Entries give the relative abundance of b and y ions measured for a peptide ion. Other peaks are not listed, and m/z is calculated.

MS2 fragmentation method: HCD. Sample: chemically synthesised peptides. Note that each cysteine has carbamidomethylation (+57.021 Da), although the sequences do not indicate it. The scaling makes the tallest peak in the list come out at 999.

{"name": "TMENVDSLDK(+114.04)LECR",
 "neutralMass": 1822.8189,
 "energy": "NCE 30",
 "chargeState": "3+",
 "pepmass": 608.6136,
 "mass": [175.119, 233.095, 335.150, 362.138, 410.211, 464.192, 467.724, 476.181, 524.266, 567.782, 575.249, 577.276, 625.296, 674.830, 690.276, 731.851, 796.373, 819.414, 861.893, 934.441, 1047.525, 1134.557, 1249.584, 1348.653],
 "I": [180, 689, 639, 130, 160, 979, 150, 90, 150, 210, 90, 969, 310, 340, 40, 290, 569, 519, 90, 999, 330, 440, 579, 90],
 "ion": ["y(1)", "b(2)", "y(2)", "b(3)", "y(5)^2+", "y(3)", "y(6)^2+", "b(4)", "y(7)^2+", "y(8)^2+", "b(5)", "y(4)", "y(9)^2+", "y(10)^2+", "b(6)", "y(11)^2+", "y(12)^2+", "y(5)", "y(13)^2+", "y(6)", "y(7)", "y(8)", "y(9)", "y(10)"]}

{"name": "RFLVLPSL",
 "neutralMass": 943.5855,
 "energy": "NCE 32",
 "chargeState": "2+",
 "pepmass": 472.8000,
 "mass": [132.102, 219.134, 316.187, 417.261, 429.271, 516.329, 629.413, 813.498],
 "I": [90, 100, 370, 60, 30, 390, 999, 110],
 "ion": ["y(1)", "y(2)", "y(3)", "b(3)", "y(4)", "b(4)", "b(5)", "b(7)"]}

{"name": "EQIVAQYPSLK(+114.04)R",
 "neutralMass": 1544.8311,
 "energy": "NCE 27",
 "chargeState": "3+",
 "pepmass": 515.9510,
 "mass": [175.119, 258.108, 357.716, 371.193, 417.257, 439.248, 470.261, 503.277, 530.341, 538.796, 541.298, 588.330, 617.373, 644.872, 669.357, 714.426, 832.420, 877.489, 1005.548, 1076.585],
 "I": [30, 90, 420, 60, 30, 110, 50, 40, 40, 110, 70, 90, 150, 50, 120, 999, 30, 220, 20, 50],
 "ion": ["y(1)", "b(2)", "y(5)^2+", "b(3)", "y(2)", "y(6)^2+", "b(4)", "y(7)^2+", "y(3)", "y(8)^2+", "b(5)", "y(9)^2+", "y(4)", "y(10)^2+", "b(6)", "y(5)", "b(7)", "y(6)", "y(7)", "y(8)"]}